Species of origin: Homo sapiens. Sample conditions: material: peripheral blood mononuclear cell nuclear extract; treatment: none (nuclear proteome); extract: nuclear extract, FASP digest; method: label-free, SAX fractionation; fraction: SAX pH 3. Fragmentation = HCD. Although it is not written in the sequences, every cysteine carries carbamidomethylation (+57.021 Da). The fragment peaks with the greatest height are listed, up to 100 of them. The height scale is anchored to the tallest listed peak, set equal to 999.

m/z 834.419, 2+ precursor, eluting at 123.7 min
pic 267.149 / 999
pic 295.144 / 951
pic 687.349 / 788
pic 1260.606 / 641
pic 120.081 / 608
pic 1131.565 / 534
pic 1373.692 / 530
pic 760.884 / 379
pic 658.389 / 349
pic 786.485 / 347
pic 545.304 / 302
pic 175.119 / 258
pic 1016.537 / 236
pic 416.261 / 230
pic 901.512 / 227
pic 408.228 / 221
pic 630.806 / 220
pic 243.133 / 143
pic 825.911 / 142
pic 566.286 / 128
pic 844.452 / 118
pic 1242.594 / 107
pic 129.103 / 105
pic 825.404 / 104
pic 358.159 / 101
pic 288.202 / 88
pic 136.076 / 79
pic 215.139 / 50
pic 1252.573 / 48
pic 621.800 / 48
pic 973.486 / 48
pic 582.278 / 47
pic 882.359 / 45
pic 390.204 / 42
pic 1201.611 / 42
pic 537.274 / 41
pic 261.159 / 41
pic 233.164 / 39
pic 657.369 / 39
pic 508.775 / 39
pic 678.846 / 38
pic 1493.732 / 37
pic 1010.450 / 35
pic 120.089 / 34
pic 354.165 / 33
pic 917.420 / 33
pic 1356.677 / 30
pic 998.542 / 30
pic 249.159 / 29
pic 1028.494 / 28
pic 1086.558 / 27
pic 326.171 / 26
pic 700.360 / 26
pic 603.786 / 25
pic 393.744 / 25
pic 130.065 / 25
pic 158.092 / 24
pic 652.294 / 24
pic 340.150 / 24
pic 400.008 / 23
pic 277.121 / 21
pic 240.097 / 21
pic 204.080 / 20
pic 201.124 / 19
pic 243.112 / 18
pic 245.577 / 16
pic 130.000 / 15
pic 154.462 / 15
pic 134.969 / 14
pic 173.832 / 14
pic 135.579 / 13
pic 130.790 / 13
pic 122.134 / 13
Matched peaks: [(175.119, "y1 +R"), (288.202, "y2 +I"), (416.261, "y3 +Q"), (545.304, "y4 +E"), (658.389, "y5 +L"), (786.485, "y6 +K"), (393.744, "y6++"), (901.512, "y7 +D"), (1016.537, "y8 +D"), (508.775, "y8++"), (1131.565, "y9 +D"), (566.286, "y9++"), (1260.606, "y10 +E"), (630.806, "y10++"), (1373.692, "y11 +L"), (687.349, "y11++"), (760.884, "y12++ +F"), (295.144, "b2 +FF"), (408.228, "b3 +L"), (537.274, "b4 +E"), (652.294, "b5 +D"), (882.359, "b7 +DD"), (1010.450, "b8 +K"), (1252.573, "b10 +LE"), (158.092, "y1-NH3"), (1242.594, "y10-H2O"), (621.800, "y10-H2O++"), (267.149, "a2"), (825.911, "precursor-NH3++"), (215.139, "int. LE-CO"), (233.164, "int. FL-CO"), (243.133, "int. LE"), (261.159, "int. FL"), (340.150, "int. LED-H2O"), (358.159, "int. LED"), (390.204, "int. FLE"), (120.081, "imm F")]
Suggested sequence: FFLEDDDKLEQIR (0.99)
Theoretical neutral mass: 1666.8203 Da | Explained intensity: 88% | Protein: Tryptophan--tRNA ligase, cytoplasmic (WARS1, P23381) | Taxon: Homo sapiens | Measured neutral mass: 1666.823 Da